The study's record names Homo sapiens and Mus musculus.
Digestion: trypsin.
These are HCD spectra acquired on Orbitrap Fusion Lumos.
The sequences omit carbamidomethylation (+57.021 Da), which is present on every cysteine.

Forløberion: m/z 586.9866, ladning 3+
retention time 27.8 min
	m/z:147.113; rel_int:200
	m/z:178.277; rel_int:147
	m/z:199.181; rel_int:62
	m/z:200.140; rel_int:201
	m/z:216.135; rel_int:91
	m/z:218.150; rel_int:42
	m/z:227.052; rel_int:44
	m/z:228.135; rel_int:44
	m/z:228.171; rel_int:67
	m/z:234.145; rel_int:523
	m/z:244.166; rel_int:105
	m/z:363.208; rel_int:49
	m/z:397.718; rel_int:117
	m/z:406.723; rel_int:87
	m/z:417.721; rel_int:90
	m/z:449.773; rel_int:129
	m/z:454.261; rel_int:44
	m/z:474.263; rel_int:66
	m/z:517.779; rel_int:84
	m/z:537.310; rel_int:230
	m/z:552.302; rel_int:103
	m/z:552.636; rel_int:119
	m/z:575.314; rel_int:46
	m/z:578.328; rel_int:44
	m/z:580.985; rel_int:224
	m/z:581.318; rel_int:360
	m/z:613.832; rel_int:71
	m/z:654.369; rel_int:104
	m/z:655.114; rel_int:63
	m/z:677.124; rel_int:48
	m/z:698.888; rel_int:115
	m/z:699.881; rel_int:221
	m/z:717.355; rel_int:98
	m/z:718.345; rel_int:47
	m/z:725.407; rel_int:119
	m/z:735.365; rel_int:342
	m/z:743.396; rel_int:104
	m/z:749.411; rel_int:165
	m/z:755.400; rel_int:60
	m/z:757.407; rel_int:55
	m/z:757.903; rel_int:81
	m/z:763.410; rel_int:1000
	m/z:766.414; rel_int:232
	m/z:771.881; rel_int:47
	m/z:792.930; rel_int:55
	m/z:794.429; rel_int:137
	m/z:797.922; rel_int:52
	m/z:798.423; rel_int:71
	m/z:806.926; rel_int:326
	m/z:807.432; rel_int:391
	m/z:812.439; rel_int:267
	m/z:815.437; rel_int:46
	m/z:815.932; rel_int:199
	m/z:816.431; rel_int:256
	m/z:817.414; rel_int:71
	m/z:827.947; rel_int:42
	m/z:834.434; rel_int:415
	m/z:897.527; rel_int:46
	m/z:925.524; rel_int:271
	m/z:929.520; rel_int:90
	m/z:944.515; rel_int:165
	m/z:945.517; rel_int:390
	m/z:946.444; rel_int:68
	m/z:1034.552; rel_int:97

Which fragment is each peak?
147.113 is y1+ | 200.140 is a2+ | 216.135 is y2-H2O+ | 228.135 is b2+ | 234.145 is y2+ | 363.208 is b7++ | 397.718 is b8-H2O++ | 406.723 is b8++ | 417.721 is y7++ | 454.261 is b9-H2O++ | 474.263 is y8++ | 517.779 is y9++ | 580.985 is precursor-H2O+++ | 581.318 is precursor-NH3+++ | 654.369 is b6+ | 698.888 is b13++ | 717.355 is y6-H2O+ | 718.345 is y6-NH3+ | 725.407 is b7+ | 735.365 is y6+ | 757.407 is y14-H2O++ | 757.903 is y14-NH3++ | 763.410 is b14++ | 766.414 is y14++ | 794.429 is b8-H2O+ | 797.922 is b15-H2O++ | 798.423 is b15-H2O++ 13C | 806.926 is b15++ | 807.432 is b15++ 13C | 812.439 is b8+ | 817.414 is y7-NH3+ | 834.434 is y7+ | 897.527 is a9+ | 925.524 is b9+ | 1034.552 is y9+

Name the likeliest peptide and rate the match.
NIQRAAASLVSREESK - 99%